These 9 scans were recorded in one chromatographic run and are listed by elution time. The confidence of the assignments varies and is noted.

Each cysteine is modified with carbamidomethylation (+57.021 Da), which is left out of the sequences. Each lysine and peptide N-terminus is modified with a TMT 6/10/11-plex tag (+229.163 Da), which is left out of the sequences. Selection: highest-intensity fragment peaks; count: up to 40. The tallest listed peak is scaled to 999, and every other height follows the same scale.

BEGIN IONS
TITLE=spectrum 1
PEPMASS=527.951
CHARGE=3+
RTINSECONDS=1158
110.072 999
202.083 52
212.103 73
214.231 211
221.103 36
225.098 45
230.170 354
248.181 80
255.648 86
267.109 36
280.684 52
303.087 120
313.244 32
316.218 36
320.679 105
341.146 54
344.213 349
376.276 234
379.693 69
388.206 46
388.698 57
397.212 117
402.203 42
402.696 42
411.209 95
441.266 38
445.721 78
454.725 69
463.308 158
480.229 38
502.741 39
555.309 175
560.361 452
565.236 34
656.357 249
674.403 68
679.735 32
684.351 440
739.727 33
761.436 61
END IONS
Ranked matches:
1. NPNEHSNPSK	almost certain, 99%
Explained intensity: 80%; Backbone bonds with an ion: 9 of 9; Order not fixed by the main ion series: none
Peak identities:
110.07,H immonium
202.08,internal SN
212.10,internal PN
225.10,internal HS
230.17,intact tag
267.11,internal EH
280.68,y3 2+
316.22,a1
341.15,internal PNE
344.21,b1
376.28,y1
402.20,b5-H2O 2+
402.70,b5-NH3 2+
411.21,b5 2+
441.27,b2
445.72,b6-H2O 2+
454.73,b6 2+
463.31,y2
502.74,b7-H2O 2+
555.31,b3
560.36,y3
565.24,internal PNEHS
656.36,a4
674.40,y4
684.35,b4
761.44,y5

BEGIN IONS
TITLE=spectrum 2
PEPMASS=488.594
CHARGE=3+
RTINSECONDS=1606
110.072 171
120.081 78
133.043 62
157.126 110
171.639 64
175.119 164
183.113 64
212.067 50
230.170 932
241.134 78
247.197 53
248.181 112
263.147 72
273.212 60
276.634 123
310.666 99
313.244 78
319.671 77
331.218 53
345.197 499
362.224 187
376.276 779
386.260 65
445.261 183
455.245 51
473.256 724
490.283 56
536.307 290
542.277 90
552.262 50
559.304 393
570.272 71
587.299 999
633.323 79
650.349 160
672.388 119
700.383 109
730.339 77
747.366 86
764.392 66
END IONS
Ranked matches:
1. DQNLNNCK	almost certain, 99%
Explained intensity: 73%; Backbone bonds with an ion: 7 of 7; Order not fixed by the main ion series: none
Peak identities:
133.04,C(cam) immonium
230.17,intact tag
345.20,b1
376.28,y1
445.26,a2
455.25,b2-H2O
473.26,b2
536.31,y2
559.30,a3
570.27,b3-NH3
587.30,b3
633.32,y3-NH3
650.35,y3
672.39,a4
700.38,b4
747.37,y4-NH3
764.39,y4

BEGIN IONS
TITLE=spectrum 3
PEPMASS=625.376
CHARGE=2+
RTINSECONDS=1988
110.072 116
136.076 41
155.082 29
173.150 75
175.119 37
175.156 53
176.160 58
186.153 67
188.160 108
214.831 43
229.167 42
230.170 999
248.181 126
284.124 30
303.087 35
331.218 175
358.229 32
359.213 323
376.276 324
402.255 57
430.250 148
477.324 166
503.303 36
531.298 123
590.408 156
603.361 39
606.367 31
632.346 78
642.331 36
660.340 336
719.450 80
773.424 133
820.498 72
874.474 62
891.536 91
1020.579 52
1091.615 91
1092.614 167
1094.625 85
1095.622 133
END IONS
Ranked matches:
1. EATELTK	highly likely, 95%
Explained intensity: 69%; Backbone bonds with an ion: 6 of 6; Order not fixed by the main ion series: none
Peak identities:
230.17,intact tag
331.22,a1
359.21,b1
376.28,y1
402.26,a2
430.25,b2
477.32,y2
503.30,a3
531.30,b3
590.41,y3
632.35,a4
642.33,b4-H2O
660.34,b4
719.45,y4
773.42,b5
820.50,y5
874.47,b6
891.54,y6

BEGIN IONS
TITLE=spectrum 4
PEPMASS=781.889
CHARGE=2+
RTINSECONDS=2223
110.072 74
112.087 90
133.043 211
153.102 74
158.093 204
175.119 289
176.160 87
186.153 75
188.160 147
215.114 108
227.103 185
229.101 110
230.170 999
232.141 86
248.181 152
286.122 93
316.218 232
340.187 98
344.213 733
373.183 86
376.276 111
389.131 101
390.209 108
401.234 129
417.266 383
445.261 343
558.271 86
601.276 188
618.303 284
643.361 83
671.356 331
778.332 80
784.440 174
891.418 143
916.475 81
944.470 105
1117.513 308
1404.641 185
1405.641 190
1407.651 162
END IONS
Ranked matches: no reliable match

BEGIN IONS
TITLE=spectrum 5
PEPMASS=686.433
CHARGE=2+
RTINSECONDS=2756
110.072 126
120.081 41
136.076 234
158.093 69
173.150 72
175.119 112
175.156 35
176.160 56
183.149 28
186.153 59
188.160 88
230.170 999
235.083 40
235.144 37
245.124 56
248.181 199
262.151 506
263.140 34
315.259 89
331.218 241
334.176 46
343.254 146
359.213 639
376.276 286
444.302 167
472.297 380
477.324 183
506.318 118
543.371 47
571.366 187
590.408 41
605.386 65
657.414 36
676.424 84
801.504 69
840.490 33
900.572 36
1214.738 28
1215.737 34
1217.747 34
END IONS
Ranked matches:
1. EIVNPLTK	highly likely, 85%
2. something unlisted	less likely, 15%
Explained intensity: 57%; Backbone bonds with an ion: 6 of 7; Order not fixed by the main ion series: N4-P5
Peak identities:
230.17,intact tag
331.22,a1
359.21,b1
376.28,y1
444.30,a2
472.30,b2
477.32,y2
543.37,a3
571.37,b3
590.41,y3
801.50,y5
900.57,y6

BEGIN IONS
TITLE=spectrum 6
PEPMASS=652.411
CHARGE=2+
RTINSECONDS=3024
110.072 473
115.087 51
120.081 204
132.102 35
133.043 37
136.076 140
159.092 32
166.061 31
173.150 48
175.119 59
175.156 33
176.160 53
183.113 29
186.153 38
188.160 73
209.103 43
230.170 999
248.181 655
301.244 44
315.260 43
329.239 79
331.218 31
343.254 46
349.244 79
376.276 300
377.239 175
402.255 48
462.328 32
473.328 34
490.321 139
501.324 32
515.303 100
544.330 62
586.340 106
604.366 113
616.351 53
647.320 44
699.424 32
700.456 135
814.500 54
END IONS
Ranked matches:
1. FLLPNNK	less likely, 30%
2. something unlisted	more likely than not, 70%
Peak identities:
120.08,F immonium
230.17,intact tag
349.24,a1
376.28,y1
377.24,b1
462.33,a2
490.32,b2
604.37,y3
700.46,b4
814.50,b5

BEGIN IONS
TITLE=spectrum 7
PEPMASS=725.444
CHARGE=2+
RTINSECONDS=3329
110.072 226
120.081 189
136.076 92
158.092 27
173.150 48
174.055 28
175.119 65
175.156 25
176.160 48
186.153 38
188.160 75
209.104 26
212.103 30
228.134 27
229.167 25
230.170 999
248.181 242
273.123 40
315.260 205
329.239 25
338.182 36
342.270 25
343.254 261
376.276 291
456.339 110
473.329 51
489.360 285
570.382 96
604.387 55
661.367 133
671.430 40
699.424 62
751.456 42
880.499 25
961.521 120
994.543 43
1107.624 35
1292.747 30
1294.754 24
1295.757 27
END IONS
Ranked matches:
1. ILNEFDLK	highly likely, 95%
Explained intensity: 68%; Backbone bonds with an ion: 7 of 7; Order not fixed by the main ion series: none
Peak identities:
120.08,F immonium
228.13,internal LN
230.17,intact tag
315.26,a1
343.25,b1
376.28,y1
456.34,b2
489.36,y2
570.38,b3
604.39,y3
671.43,a4
699.42,b4
751.46,y4
880.50,y5
961.52,b6
994.54,y6
1107.62,y7

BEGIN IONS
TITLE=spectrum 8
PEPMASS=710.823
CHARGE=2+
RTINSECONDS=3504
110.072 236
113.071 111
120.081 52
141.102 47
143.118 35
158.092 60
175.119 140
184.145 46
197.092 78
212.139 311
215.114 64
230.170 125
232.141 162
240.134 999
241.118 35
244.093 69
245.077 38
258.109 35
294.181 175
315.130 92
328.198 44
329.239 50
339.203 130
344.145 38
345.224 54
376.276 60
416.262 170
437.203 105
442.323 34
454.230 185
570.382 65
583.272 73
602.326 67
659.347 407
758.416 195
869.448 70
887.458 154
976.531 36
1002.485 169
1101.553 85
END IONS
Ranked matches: unassigned

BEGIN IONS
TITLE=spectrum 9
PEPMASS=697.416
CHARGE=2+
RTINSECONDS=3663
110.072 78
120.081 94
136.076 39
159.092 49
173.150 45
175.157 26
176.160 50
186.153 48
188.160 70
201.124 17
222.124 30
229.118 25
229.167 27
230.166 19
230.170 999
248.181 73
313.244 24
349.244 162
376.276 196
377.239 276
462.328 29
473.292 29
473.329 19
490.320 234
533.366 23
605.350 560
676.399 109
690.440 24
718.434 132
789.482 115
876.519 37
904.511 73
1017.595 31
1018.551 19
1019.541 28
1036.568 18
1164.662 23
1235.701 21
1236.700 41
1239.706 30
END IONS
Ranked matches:
1. FIDIYHK	more likely than not, 75%
2. something unlisted	less likely, 25%
Peak identities:
110.07,H immonium
120.08,F immonium
136.08,Y immonium
201.12,internal ID-CO
229.12,internal ID
230.17,intact tag
349.24,a1
376.28,y1
377.24,b1
462.33,a2
490.32,b2
605.35,b3
676.40,y3
690.44,a4
718.43,b4
789.48,y4
904.51,y5
1017.60,y6
1018.55,b6

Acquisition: Sample species: Plasmodium falciparum. Target deconvolution of the antimalarial compound SC83288 in live Plasmodium falciparum using isothermal dose-response mass spectrometry cellular thermal shift assay (ITDR-MS-CETSA). Cells were treated with a 10-point drug concentration range plus DMSO, heated at one of four temperatures (37, 50, 55, 60 °C), and the dose series was multiplexed by TMT labelling and split into 20 high-pH fractions per temperature. Conditions of this sample: run type: fraction series; material: live cells; treatment: SC83288 dose series and vehicle (DMSO); thermal challenge temperature: 37 °C; TMT channels: 10-point SC83288 concentration range and DMSO; fraction: 8. Proteolysis: trypsin. Instrument: Q Exactive; fragmentation: HCD.